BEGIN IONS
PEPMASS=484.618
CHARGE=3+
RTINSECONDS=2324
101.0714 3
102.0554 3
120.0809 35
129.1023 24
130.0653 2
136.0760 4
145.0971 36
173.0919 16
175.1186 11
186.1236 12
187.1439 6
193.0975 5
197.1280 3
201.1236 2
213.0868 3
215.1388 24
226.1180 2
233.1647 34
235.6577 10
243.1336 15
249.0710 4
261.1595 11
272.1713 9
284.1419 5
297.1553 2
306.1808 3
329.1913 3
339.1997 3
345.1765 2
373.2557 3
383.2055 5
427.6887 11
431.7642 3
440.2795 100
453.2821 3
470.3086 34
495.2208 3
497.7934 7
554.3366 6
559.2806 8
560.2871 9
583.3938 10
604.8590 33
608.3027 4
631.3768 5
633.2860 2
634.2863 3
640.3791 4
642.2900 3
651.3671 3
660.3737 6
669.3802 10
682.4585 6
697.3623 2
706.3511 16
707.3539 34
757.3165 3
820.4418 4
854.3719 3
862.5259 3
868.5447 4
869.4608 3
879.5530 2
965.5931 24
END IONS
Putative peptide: TAEGKPWVLPVVR (0.99)
PTMs: none; Formula: C68H110N18O17; Theoretical neutral mass: 1450.8296 Da; Bonds covered: 8 of 12; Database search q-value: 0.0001
Peak identities: 175.1186 y1 | 373.2557 y3 | 470.3086 y4 | 235.6577 y4 2+ | 583.3938 y5 | 682.4585 y6 | 868.5447 y7 | 965.5931 y8 | 640.3791 y11 2+ | 173.0919 b2 | 453.2821 y4-NH3 | 631.3768 y11-H2O 2+ | 284.1419 b6-NH3 2+ | 145.0971 a2 | 383.2055 PWV internal | 102.0554 imm. E

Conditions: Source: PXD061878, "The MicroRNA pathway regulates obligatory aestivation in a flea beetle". Species sampled: Psylliodes chrysocephalus. The sample: material: whole body, adult females (pool of 4). Digestion of the proteins employed trypsin. Peptides were fragmented with HCD and the spectra were recorded on Q Exactive.